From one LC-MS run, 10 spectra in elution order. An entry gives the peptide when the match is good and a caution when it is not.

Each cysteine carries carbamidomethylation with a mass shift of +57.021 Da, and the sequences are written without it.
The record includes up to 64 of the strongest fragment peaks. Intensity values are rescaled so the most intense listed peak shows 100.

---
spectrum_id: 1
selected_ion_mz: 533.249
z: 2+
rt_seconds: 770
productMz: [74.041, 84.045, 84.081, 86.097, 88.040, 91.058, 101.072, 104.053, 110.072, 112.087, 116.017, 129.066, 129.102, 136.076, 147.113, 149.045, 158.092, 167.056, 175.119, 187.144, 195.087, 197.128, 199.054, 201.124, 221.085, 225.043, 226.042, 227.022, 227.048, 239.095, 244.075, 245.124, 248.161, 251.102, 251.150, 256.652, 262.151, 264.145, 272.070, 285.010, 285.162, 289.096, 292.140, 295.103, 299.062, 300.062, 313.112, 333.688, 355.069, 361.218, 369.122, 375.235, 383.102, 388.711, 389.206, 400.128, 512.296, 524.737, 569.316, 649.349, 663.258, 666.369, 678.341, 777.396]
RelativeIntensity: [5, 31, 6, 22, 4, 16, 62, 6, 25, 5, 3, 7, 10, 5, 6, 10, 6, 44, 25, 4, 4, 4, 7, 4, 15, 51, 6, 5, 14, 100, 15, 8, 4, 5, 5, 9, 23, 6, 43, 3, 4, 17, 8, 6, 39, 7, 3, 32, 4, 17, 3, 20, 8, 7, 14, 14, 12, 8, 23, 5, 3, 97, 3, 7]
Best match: CQQ(-17.03)PGHISR
ID confidence: 0.75
Not ruled out: something else, probability 0.25
Measured neutral mass: 1064.483 Da
Fragment assignments: {"y(1)": 175.119, "y(2)": 262.151, "y(3)": 375.235, "y(4)": 512.296, "y(4) 2+": 256.652, "y(5)": 569.316, "y(5) 2+": 285.162, "y(6)": 666.369, "y(6) 2+": 333.688, "y(7)": 777.396, "y(7) 2+": 389.206, "b(2)": 289.096, "b(3)": 400.128, "y(1)-NH3": 158.092, "y(2)-NH3": 245.124, "b(2)-NH3": 272.070, "b(3)-NH3": 383.102, "prec-NH3 2+": 524.737, "int. GH": 195.087, "int. IS": 201.124, "int. HI": 251.150, "int. PGH": 292.140, "imm Q-NH3": 84.045, "imm L/I": 86.097, "imm Q": 101.072, "imm H": 110.072, "imm R-NH3": 112.087}

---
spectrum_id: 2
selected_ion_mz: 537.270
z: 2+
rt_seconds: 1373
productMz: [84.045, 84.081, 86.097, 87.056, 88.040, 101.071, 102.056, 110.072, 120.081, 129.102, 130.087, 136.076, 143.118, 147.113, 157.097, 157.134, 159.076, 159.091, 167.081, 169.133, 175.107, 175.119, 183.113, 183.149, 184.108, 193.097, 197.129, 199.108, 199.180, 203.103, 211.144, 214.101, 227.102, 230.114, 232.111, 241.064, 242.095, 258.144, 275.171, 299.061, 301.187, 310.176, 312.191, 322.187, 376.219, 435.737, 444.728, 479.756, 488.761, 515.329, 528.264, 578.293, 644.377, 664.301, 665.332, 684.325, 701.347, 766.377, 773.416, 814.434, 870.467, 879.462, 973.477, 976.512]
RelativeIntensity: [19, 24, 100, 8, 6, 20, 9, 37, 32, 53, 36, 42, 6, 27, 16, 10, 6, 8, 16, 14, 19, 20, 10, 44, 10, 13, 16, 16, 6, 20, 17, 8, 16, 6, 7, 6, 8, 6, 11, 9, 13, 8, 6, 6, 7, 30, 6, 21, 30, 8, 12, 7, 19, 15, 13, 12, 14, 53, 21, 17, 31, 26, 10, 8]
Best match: QMLGNAHFR
ID confidence: 0.70
Not ruled out: something else, probability 0.30
Measured neutral mass: 1072.525 Da
Fragment assignments: {"y(1)": 175.119, "y(2)": 322.187, "y(6)": 701.347, "y(7)": 814.434, "y(6)-NH3": 684.325, "b(2)-H2O": 242.095, "a(1)": 101.071, "a(2)": 232.111, "prec-H2O 2+": 528.264, "imm Q-NH3": 84.045, "imm L/I": 86.097, "imm N": 87.056, "imm H": 110.072, "imm F": 120.081}

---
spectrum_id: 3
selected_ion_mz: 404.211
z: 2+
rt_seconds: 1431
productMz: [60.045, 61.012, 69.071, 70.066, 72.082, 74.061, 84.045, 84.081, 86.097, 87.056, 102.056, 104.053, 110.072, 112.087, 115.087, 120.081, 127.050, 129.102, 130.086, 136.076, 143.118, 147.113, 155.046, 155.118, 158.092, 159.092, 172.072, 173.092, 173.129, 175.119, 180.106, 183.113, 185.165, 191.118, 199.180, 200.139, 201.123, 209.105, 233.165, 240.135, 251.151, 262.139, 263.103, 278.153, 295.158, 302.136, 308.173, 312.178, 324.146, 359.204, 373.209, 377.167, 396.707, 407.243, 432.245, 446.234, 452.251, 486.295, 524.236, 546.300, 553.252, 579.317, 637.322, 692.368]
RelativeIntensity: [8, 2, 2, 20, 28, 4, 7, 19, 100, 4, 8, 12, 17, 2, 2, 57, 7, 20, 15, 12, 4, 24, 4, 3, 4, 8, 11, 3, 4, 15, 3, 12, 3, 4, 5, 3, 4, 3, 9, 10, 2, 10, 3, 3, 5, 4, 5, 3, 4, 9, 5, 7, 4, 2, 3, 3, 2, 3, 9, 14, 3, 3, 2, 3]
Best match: FAHASFK
ID confidence: 0.55
Not ruled out: something else, probability 0.45
Measured neutral mass: 806.407 Da
Fragment assignments: {"y(1)": 147.113, "y(4)": 452.251, "y(5) 2+": 295.158, "y(1)-H2O": 129.102, "y(1)-NH3": 130.086, "a(2)": 191.118, "imm S": 60.045, "imm K-NH3": 84.081, "imm H": 110.072, "imm F": 120.081}

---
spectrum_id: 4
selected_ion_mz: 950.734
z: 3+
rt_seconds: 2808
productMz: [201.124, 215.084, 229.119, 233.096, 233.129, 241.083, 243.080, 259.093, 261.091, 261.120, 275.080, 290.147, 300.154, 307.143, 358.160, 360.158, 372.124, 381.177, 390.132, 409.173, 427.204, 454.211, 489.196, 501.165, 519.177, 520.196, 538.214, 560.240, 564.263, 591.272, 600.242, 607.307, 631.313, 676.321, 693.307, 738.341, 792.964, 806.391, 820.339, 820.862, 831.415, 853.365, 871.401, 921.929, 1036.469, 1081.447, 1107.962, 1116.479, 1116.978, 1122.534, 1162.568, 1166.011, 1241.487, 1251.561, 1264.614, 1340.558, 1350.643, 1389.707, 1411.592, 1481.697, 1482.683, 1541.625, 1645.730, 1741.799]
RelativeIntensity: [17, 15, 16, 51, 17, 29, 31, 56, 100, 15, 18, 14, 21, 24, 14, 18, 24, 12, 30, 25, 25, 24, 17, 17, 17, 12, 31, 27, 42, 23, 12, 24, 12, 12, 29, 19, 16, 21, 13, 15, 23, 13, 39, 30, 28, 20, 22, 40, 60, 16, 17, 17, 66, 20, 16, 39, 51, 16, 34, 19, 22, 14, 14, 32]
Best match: EMEEVCGGDTPYMSTNELLEHHDR isolated at M+1
ID confidence: 0.99
Chemical formula: C116H177N33O45S3
Calculated monoisotopic mass: 2848.1738 Da
Matched intensity: 56%
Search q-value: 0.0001
Measured neutral mass: 2849.180 Da (M+1 peak)
Fragment assignments: {"y(2)": 290.147, "y(3)": 427.204, "y(4)": 564.263, "y(5)": 693.307, "y(6)": 806.391, "y(9)": 1162.568, "y(11)": 1350.643, "y(12)": 1481.697, "y(14)": 1741.799, "y(14) 2+": 871.401, "y(15) 2+": 921.929, "y(18) 2+": 1036.469, "y(19) 2+": 1116.479, "y(20) 2+": 1166.011, "b(2)": 261.091, "b(3)": 390.132, "b(4)": 519.177, "y(19)-NH3 2+": 1107.962, "b(2)-H2O": 243.080, "b(3)-H2O": 372.124, "b(4)-H2O": 501.165, "a(2)": 233.096, "int. EV-CO": 201.124, "int. EV": 229.119, "int. EE-H2O": 241.083, "int. EE": 259.093, "int. CGG": 275.080, "int. EEV": 358.160, "y(19) 2+ iso1": 1116.978}

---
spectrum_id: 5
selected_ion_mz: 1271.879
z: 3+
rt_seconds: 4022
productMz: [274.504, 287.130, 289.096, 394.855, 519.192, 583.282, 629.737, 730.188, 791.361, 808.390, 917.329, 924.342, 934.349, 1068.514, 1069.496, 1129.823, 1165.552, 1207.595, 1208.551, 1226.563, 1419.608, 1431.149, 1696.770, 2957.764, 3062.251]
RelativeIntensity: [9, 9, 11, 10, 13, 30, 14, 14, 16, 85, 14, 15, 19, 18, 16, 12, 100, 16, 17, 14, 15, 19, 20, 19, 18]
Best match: SGVCDCSSVPQFTGQFCQLAQCEPPYPTSFNDK isolated at M+2
ID confidence: 0.25
Not ruled out: SGVCDCSSVPQFTGQFCQ(+0.98)LAQCEPPYPTSFNDK isolated at M+1, probability 0.10; SGVCDCSSVPQ(+0.98)FTGQFCQLAQCEPPYPTSFNDK isolated at M+1, probability 0.10; SGVCDCSSVPQFTGQ(+0.98)FCQLAQCEPPYPTSFNDK isolated at M+1, probability 0.10; something else, probability 0.45
The extra dalton could be deamidation or an isotope peak.
Measured neutral mass: 3812.615 Da (M+2 peak)
Fragment assignments, taking the likeliest candidate: {"y(7)": 808.390, "y(9)": 1068.514, "y(10)": 1165.552, "y(10) 2+": 583.282, "b(5)": 519.192, "y(7)-NH3": 791.361, "b(9)-H2O": 934.349, "int. CQ": 289.096}

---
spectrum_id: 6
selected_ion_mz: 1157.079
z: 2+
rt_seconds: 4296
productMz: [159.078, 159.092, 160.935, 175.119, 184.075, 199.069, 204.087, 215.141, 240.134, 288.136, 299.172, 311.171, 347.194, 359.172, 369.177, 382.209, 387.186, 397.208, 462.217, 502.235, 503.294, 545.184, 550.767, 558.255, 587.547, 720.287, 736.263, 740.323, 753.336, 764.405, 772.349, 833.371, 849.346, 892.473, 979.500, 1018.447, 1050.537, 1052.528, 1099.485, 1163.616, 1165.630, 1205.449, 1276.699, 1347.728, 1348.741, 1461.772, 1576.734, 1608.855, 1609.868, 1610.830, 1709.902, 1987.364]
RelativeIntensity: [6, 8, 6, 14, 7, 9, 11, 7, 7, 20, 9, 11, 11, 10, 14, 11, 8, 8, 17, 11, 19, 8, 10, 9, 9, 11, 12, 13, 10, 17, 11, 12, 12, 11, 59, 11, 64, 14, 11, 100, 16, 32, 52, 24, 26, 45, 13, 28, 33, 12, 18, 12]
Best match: LGTDESTFNAILASQNFSQLR isolated at M+1
ID confidence: 0.99
Chemical formula: C100H158N28O35
Calculated monoisotopic mass: 2311.1444 Da
Matched intensity: 61%
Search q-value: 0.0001
Measured neutral mass: 2312.143 Da (M+1 peak)
Fragment assignments: {"y(1)": 175.119, "y(4)": 503.294, "y(6)": 764.405, "y(7)": 892.473, "y(8)": 979.500, "y(9)": 1050.537, "y(10)": 1163.616, "y(11)": 1276.699, "y(12)": 1347.728, "y(13)": 1461.772, "y(14)": 1608.855, "y(15)": 1709.902, "b(4)": 387.186, "b(4)-H2O": 369.177, "b(8)-H2O": 833.371, "b(10)-H2O": 1018.447, "int. GT": 159.078, "int. NAI": 299.172, "y(12) iso1": 1348.741, "y(14) iso1": 1609.868}

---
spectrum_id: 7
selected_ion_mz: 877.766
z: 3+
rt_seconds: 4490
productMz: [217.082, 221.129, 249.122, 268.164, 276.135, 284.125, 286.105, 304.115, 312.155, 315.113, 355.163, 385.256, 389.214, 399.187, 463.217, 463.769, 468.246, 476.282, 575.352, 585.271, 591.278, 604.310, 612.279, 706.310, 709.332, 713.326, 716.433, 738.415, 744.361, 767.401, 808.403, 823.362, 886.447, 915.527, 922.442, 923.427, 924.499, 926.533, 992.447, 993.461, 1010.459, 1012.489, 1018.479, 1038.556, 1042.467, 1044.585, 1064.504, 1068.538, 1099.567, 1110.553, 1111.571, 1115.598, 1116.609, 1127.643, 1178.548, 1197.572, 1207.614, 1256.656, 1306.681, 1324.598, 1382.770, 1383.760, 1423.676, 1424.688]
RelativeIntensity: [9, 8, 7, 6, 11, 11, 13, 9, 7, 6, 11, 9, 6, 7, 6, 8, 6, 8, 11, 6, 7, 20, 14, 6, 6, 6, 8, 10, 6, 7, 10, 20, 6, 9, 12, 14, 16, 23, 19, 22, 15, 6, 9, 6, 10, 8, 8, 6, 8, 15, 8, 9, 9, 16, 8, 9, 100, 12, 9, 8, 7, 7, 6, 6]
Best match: VPGCPTPVDSWQVPGEWYVSTLR isolated at M+1
ID confidence: 0.98
Chemical formula: C120H176N30O35S
Calculated monoisotopic mass: 2629.2635 Da
Matched intensity: 48%
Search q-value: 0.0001
Measured neutral mass: 2630.276 Da (M+1 peak)
Fragment assignments: {"y(4)": 476.282, "y(5)": 575.352, "y(6)": 738.415, "y(7)": 924.499, "y(9)": 1110.553, "y(10)": 1207.614, "y(10) 2+": 604.310, "y(11)": 1306.681, "b(6)": 612.279, "b(7)": 709.332, "b(8)": 808.403, "b(9)": 923.427, "b(10)": 1010.459, "b(12)": 1324.598, "b(13)": 1423.676, "b(10)-H2O": 992.447, "b(11)-H2O": 1178.548, "int. PGE": 284.125, "int. PVD": 312.155, "int. PGC": 315.113, "int. PVDS": 399.187, "int. PVDSW": 585.271, "int. PVDSWQ": 713.326, "b(13) iso1": 1424.688}

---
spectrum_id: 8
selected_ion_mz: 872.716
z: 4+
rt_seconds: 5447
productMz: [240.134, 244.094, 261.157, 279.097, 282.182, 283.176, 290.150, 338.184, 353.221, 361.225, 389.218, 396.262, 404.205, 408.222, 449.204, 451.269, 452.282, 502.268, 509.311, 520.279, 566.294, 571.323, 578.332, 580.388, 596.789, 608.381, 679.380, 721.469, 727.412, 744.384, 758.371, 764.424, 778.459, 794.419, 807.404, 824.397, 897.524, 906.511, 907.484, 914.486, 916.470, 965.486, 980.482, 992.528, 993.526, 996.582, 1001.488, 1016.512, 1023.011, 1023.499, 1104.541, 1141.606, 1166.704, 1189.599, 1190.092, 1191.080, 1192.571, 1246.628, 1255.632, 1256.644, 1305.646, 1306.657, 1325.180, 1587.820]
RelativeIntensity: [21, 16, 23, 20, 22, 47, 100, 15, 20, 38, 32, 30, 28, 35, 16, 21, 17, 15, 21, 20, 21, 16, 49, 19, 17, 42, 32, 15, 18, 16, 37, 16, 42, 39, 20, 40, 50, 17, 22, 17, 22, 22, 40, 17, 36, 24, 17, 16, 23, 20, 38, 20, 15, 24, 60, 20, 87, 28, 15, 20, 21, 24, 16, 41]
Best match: FAAVPLAGLGVIGIYDVNEPGKLPDGVMDGIFNK isolated at M+1
ID confidence: 0.98
Chemical formula: C161H252N38O46S
Calculated monoisotopic mass: 3485.8269 Da
Matched intensity: 58%
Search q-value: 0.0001
Measured neutral mass: 3486.835 Da (M+1 peak)
Fragment assignments: {"y(2)": 261.157, "y(3)": 408.222, "y(5)": 578.332, "y(7)": 824.397, "y(9)": 980.482, "y(11)": 1192.571, "y(11) 2+": 596.789, "y(12)": 1305.646, "y(15)": 1587.820, "y(15) 2+": 794.419, "y(18) 2+": 965.486, "y(19) 2+": 1023.011, "y(20) 2+": 1104.541, "y(22) 2+": 1189.599, "b(3)": 290.150, "b(4)": 389.218, "b(8)": 727.412, "b(10)": 897.524, "b(11)": 996.582, "b(13)": 1166.704, "a(4)": 361.225, "int. NE": 244.094, "int. YD": 279.097, "int. PLA": 282.182, "int. PGK": 283.176, "int. PGKL": 396.262, "int. GIYD": 449.204, "int. PLAGLG": 509.311, "y(22) 2+ iso1": 1190.092, "y(12) iso1": 1306.657}

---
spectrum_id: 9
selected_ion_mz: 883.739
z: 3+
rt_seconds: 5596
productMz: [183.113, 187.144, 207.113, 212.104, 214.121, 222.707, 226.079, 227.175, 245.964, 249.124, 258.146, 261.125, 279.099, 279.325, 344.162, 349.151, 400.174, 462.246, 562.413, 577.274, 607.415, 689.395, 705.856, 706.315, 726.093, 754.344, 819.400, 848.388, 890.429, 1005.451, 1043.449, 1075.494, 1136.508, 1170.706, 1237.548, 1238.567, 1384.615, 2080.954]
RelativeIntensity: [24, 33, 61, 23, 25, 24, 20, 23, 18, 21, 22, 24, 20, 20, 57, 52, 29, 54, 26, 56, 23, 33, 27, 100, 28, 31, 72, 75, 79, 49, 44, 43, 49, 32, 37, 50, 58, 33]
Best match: SFNVGPNPYTWFTMDALEDTWR isolated at M+2
ID confidence: 0.90
Chemical formula: C122H167N29O36S
Calculated monoisotopic mass: 2646.1849 Da
Matched intensity: 51%
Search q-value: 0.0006
Measured neutral mass: 2648.195 Da (M+2 peak)
Fragment assignments: {"y(3)": 462.246, "y(4)": 577.274, "y(5)": 706.315, "y(6)": 819.400, "y(7)": 890.429, "y(8)": 1005.451, "y(9)": 1136.508, "y(10)": 1237.548, "y(11)": 1384.615, "b(3)": 349.151, "a(2)": 207.113, "int. PN": 212.104, "int. NV": 214.121, "int. FT": 249.124, "int. PY": 261.125}

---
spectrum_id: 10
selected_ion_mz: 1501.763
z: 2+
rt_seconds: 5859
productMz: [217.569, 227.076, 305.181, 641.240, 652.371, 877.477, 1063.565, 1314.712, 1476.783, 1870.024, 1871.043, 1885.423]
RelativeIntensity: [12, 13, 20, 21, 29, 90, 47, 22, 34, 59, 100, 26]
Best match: QAIDDDSSQTAPILAGLLEWPQALYASK isolated at M+1
ID confidence: 0.55
Not ruled out: something else, probability 0.45
Measured neutral mass: 3001.511 Da (M+1 peak)
Fragment assignments: {"y(3)": 305.181, "y(6)": 652.371, "y(8)": 877.477, "y(9)": 1063.565, "y(17)": 1870.024, "b(6)-NH3": 641.240, "y(17) iso1": 1871.043}

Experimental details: The protease here was trypsin. How were the ions fragmented? By HCD.